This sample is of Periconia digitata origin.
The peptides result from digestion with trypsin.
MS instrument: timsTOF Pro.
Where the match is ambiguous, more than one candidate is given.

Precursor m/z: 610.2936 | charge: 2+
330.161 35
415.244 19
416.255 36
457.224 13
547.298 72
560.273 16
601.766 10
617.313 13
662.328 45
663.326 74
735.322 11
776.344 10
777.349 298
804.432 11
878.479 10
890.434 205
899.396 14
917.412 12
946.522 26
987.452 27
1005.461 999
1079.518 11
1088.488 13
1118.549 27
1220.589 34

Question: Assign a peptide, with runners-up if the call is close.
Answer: {"TIDLDDMIQR": 0.99}

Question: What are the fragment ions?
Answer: y3 at 416.255, y4 at 547.298, y5 at 662.328, y6 at 777.349, y7 at 890.434, y8 at 1005.461, y9 at 1118.549, b3 at 330.161, b8 at 917.412, y8-H2O at 987.452, b8-H2O at 899.396, int. IDLD at 457.224

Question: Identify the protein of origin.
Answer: Serine/threonine-protein phosphatase (PDIGIT_LOCUS9960, A0A9W4UK85), residues 203 to 212.